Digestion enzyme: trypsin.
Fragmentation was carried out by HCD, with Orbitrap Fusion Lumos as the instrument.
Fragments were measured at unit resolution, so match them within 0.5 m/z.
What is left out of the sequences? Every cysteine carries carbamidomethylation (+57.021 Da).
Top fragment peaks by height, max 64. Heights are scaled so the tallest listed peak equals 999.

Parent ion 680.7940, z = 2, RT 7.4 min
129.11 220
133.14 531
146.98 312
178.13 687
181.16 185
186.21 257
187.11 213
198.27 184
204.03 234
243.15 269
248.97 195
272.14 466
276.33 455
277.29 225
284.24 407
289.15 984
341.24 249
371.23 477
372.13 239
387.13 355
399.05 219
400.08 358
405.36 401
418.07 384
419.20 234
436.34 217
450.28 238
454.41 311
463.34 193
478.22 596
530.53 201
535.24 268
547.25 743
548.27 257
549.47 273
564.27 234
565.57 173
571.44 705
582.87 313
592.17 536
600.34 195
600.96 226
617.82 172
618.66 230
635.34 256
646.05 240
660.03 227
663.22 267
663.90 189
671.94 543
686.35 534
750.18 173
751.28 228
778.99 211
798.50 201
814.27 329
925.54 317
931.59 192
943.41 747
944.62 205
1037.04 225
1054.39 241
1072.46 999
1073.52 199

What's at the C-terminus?
K (lysine).

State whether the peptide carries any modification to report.
No, there is none to report.

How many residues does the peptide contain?
Residue count: 11.

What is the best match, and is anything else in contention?
CQEEQDSLSHK
Estimated probability: 99%

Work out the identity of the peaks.
129.11,y1-H2O
133.14,a1
146.98,y1
272.14,b2-NH3
284.24,y2
289.15,b2
371.23,y3
400.08,b3-H2O
418.07,b3
547.25,b4
548.27,b4+i
571.44,y5
600.96,y10^2
671.94,precursor-H2O^2
686.35,y6
814.27,y7
943.41,y8
1054.39,y9-H2O
1072.46,y9
1073.52,y9+i

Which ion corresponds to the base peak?
The peak at m/z 1072.46 belongs to y9, i.e. the last 9 residues (EEQDSLSHK), charge 1+.

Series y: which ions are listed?
y1, y2, y3, y5, y6, y7, y8, y9 and y10.

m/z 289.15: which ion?
m/z 289.15: b2, the first 2 residues (CQ), charge 1+.

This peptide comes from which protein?
Cerebellar degeneration-related protein 2 (CDR2, Q01850, Homo sapiens), residues 367 to 377.